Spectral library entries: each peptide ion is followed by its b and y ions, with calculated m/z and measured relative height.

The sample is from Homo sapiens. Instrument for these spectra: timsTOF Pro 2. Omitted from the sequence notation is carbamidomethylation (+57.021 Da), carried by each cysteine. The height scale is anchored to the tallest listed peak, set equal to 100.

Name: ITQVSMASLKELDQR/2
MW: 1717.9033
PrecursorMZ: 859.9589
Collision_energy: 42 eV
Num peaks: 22
303.178 95 y2
343.198 58 b3
418.204 31 y3
529.298 90 b5
531.289 60 y4
660.331 55 y5
660.339 42 b6
731.376 13 b7
788.426 26 y6
901.510 13 y7
931.492 19 b9
988.542 81 y8
1059.579 100 y9
1059.587 87 b10
1190.620 14 y10
1277.652 15 y11
1301.713 58 b12
1376.720 29 y12
1416.740 47 b13
1504.779 26 y13
1544.799 13 b14
1605.827 32 y14

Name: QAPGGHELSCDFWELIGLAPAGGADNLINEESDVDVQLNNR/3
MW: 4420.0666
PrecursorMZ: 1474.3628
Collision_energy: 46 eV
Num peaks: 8
516.289 12 y4
644.347 57 y5
1041.491 71 b19^2
1086.512 42 y20^2
1170.557 53 y22^2
1275.590 25 b25^2
1291.128 72 y25^2
1299.542 100 b12

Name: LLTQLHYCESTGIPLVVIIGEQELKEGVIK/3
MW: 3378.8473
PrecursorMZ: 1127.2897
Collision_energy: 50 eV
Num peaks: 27
227.175 17 b2
416.287 80 y4
522.308 71 y9^2
569.366 41 b5
615.340 71 y11^2
671.882 88 y12^2
673.424 44 y6
706.425 81 b6
863.945 39 b15^2
915.551 20 y8
932.561 100 y17^2
963.014 17 b17^2
1043.609 22 y9
1172.652 71 y10
1229.674 41 y11
1256.191 92 y23^2
1337.722 37 y24^2
1342.758 17 y12
1354.222 93 b24^2
1403.662 17 b12
1406.252 64 y25^2
1455.842 36 y13
1462.794 19 y26^2
1482.791 22 b26^2
1511.302 17 b27^2
1516.746 37 b13
1617.378 44 b29^2

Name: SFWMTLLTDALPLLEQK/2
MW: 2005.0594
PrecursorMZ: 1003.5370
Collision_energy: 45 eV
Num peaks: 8
421.187 75 b3
517.298 78 y4
653.275 94 b5
727.435 100 y6
1026.583 76 y9
1127.631 24 y10
1166.555 20 b10
1353.799 20 y12

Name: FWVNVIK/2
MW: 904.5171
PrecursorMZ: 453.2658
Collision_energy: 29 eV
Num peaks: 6
260.197 76 y2
334.155 43 b2
359.265 57 y3
473.308 19 y4
572.377 24 y5
758.456 100 y6

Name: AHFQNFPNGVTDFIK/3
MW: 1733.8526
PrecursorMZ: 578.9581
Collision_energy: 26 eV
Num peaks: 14
356.172 91 b3
373.174 56 b6^2
407.265 47 y3
484.230 9 b4
495.766 49 y9^2
569.301 9 y10^2
598.273 100 b5
623.340 84 y5
626.322 9 y11^2
722.408 34 y6
745.342 65 b6
779.430 23 y7
893.473 33 y8
990.525 44 y9

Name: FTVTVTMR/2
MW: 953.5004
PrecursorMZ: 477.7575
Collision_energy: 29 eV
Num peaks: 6
175.119 48 y1
407.207 24 y3
506.276 72 y4
607.323 100 y5
706.392 70 y6
807.439 44 y7

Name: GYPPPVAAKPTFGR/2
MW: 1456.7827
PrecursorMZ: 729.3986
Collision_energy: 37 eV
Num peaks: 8
577.309 74 y5
705.404 33 y6
776.441 46 y7
847.478 14 y8
946.547 88 y9
1043.600 35 y10
1140.652 100 y11
1237.705 59 y12

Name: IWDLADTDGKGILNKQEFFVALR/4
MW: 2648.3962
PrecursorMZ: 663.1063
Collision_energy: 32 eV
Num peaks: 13
300.171 47 b2
359.240 76 y3
415.198 19 b3
528.282 65 b4
605.377 32 y5
752.445 49 y6
831.988 100 y14^2
881.488 79 y7
918.012 57 y16^2
1009.547 63 y8
1061.568 21 y19^2
1096.555 18 b19^2
1364.769 72 y11

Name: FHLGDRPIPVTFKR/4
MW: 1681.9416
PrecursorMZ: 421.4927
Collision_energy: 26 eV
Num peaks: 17
276.169 8 y4^2
285.135 69 b2
303.214 28 y2
363.688 88 b6^2
398.219 100 b3
412.214 16 b7^2
450.282 10 y3
468.756 34 b8^2
517.283 7 b9^2
551.330 35 y4
643.372 33 y11^2
650.398 8 y5
699.914 31 y12^2
726.368 16 b6
747.451 16 y6
936.505 15 b8
957.588 34 y8

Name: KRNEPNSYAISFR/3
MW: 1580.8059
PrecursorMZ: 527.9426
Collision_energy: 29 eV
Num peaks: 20
264.648 39 b4^2
322.187 37 y2
370.196 46 b6^2
399.246 16 b3
409.219 42 y3
413.712 74 b7^2
479.243 24 y8^2
495.244 43 b8^2
522.303 43 y4
528.289 100 b4
530.762 47 b9^2
587.304 34 b10^2
593.341 89 y5
625.342 58 b5
739.385 59 b6
756.404 33 y6
826.417 51 b7
843.436 18 y7
957.479 25 y8
989.480 16 b8